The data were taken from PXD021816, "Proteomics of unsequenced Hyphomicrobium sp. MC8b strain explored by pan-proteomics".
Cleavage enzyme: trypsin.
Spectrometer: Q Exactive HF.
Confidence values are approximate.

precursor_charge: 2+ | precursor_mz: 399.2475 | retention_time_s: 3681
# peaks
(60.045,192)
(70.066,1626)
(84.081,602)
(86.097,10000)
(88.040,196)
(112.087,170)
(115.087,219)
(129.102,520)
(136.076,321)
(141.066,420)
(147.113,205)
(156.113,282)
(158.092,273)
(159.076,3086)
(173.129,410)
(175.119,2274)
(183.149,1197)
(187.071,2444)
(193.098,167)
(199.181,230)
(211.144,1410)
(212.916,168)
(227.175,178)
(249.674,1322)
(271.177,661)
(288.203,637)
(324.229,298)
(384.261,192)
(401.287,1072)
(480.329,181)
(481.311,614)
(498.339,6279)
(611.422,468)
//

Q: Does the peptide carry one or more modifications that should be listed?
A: None to report.

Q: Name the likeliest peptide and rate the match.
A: DALPLLR 99%

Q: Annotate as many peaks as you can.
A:
70.066: Imm-P
86.097: Imm-L/I
88.040: a(1)
112.087: Imm-R-NH3
158.092: y(1)-NH3
159.076: a(2)
175.119: y(1)
183.149: LP-CO internal
187.071: b(2)
199.181: LL-CO internal
211.144: LP internal
227.175: LL internal
249.674: y(4) 2+
271.177: y(2)-NH3
288.203: y(2)
324.229: LPL internal
384.261: y(3)-NH3
401.287: y(3)
480.329: y(4)-H2O
481.311: y(4)-NH3
498.339: y(4)
611.422: y(5)

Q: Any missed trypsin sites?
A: Zero.

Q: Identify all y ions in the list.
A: y1, y2, y3, y4 and y5.

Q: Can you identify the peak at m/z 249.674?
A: Ion y(4) 2+ is the peak at m/z 249.674: the last 4 residues (PLLR), charge 2+.

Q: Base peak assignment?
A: m/z 86.097 is assigned as Imm-L/I, that is, the immonium ion of leucine or isoleucine.